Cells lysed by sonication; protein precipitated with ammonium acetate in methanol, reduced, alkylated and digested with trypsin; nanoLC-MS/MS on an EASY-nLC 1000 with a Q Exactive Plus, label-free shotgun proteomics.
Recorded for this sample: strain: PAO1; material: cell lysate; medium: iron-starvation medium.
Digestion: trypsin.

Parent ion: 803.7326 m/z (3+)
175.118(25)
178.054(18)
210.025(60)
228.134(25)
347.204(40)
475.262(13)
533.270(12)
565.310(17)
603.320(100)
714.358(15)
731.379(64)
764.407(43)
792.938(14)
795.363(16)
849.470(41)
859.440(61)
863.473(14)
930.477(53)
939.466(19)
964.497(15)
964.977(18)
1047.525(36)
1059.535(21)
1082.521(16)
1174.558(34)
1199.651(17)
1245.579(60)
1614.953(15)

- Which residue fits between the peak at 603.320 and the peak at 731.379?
  The two peaks differ by 128.059; this matches glutamine (Q), residue mass 128.059.

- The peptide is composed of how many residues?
  24 residues long.

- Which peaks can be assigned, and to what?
  175.118: y1
228.134: GAV internal
347.204: y3
475.262: y4
533.270: b11²⁺
565.310: b5
603.320: y6
714.358: y7-NH3
731.379: y7
764.407: b8
859.440: y8
863.473: b9
930.477: y9
1047.525: b11-H2O
1082.521: b22²⁺
1245.579: y12

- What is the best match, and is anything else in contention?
  #1 SVHQIAGAVDSVADEAQQGAQTAR (99%)

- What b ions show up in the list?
  b5, b8, b9, b11 and b22.

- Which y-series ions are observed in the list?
  y1, y3, y4, y6, y7, y8, y9 and y12.

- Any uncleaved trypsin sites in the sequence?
  No missed sites.